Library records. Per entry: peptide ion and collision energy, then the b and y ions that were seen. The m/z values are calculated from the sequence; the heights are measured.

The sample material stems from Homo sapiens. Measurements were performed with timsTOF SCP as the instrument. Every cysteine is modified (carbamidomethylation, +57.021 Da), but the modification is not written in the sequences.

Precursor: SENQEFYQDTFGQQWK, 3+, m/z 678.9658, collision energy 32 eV
331.125	37	b3
333.192	54	y2
397.203	56	y6^2+
447.727	44	y7^2+
459.183	100	b4
461.251	68	y3
505.241	30	y8^2+
569.270	62	y9^2+
588.226	69	b5
646.331	91	y5
735.294	45	b6
793.399	69	y6
894.447	41	y7
898.358	39	b7
1009.474	55	y8
1141.443	17	b9
1242.491	36	b10

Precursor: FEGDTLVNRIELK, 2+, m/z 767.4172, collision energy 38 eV
260.197	100	y2
277.118	47	b2
389.239	52	y3
449.167	39	b4
502.324	28	y4
550.214	56	b5
658.425	41	y5
663.298	30	b6
762.367	64	b7
772.468	51	y6
871.536	5	y7
984.620	47	y8
1145.595	33	b10
1257.716	27	y11
1387.722	5	b12

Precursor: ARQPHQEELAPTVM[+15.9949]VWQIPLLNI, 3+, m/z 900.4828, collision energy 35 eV
359.229	68	y3
569.366	72	y5
580.794	97	b10^2+
945.470	100	b16^2+
996.588	41	y8
1066.041	55	b18^2+
1171.110	78	b20^2+

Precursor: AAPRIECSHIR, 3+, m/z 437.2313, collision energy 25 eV
213.135	35	y3^2+
288.203	24	y2
336.666	43	y5^2+
425.262	14	y3
509.319	20	b5
512.294	18	y4
535.780	22	y8^2+
568.287	32	b10^2+
584.306	100	y9^2+
619.825	32	y10^2+
672.325	26	y5
801.367	16	y6
914.451	17	y7

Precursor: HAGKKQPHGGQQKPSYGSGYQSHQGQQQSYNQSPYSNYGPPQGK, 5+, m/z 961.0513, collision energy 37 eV
526.298	57	y5
583.320	72	y6
604.291	100	y11^2+
647.807	40	y12^2+
711.836	81	y13^2+
746.383	57	y7
768.857	74	y14^2+
850.389	98	y15^2+
860.426	30	y8
865.448	33	b16^2+
941.506	50	b9
947.458	23	y9
1207.574	43	y11
1294.606	37	y12

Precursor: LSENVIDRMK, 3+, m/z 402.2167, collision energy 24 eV
331.686	52	y5^2+
381.221	80	y6^2+
434.254	45	y3
438.242	48	y7^2+
444.209	75	b4
502.763	100	y8^2+
546.279	50	y9^2+
549.281	61	y4
662.365	48	y5
761.434	43	y6
875.477	23	y7

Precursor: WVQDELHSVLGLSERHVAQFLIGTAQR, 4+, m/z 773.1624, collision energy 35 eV
238.135	7	y4^2+
286.155	46	b2
374.215	97	y3
498.233	100	b8^2+
529.241	68	b4
532.284	35	y5
645.368	78	y6
689.362	64	b12^2+
758.452	76	y7
1048.092	7	y19^2+

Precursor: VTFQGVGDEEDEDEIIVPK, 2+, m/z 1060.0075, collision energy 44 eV
244.166	56	y2
343.234	86	y3
348.192	61	b3
456.318	54	y4
476.250	73	b4
533.272	100	b5
569.402	36	y5
632.340	66	b6
689.362	35	b7
804.389	36	b8
933.431	36	b9
942.514	58	y8
1057.541	50	y9
1062.474	31	b10
1487.675	35	y13

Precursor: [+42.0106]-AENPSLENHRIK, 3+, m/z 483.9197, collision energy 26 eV
334.204	20	y5^2+
357.140	20	b3
416.298	18	y3
455.267	22	y7^2+
498.783	28	y8^2+
547.309	100	y9^2+
553.357	16	y4
604.331	27	y10^2+
667.400	25	y5
668.852	25	y11^2+
796.442	10	y6
909.526	19	y7
996.559	10	y8
1093.611	12	y9

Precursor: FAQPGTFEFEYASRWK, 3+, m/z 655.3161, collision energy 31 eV
333.192	45	y2
347.171	85	b3
470.238	55	y7^2+
489.293	11	y3
543.772	100	y8^2+
576.325	20	y4
608.293	34	y9^2+
681.828	58	y10^2+
732.351	64	y11^2+
749.362	37	b7
760.862	46	y12^2+
809.388	73	y13^2+
810.426	4	y6
873.418	34	y14^2+
878.404	31	b8
908.936	34	y15^2+
939.468	18	y7
1086.537	39	y8

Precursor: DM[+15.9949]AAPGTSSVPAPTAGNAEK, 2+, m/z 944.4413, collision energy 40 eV
263.070	48	b2
334.107	28	b3
405.144	58	b4
787.394	100	y8
933.398	42	b10
955.484	57	y10
1054.553	21	y11

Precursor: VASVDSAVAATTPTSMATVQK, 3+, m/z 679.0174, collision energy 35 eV
258.145	47	b3
275.171	38	y2
357.213	25	b4
374.240	47	y3
475.287	43	y4
481.752	100	y9^2+
532.276	46	y10^2+
546.325	31	y5
559.272	38	b6
630.309	82	b7
677.365	23	y6
729.378	33	b8
764.397	77	y7
782.406	61	y16^2+
800.415	29	b9
865.445	24	y8
962.498	52	y9
972.500	31	b11
1063.545	21	y10
1164.593	20	y11
1306.667	46	y13

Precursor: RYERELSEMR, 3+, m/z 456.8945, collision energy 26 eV
306.159	67	y2
367.683	68	b5^2+
460.735	53	y7^2+
467.741	80	b7^2+
522.234	66	y4
532.262	100	b8^2+
597.782	12	b9^2+
606.788	75	y9^2+
635.318	68	y5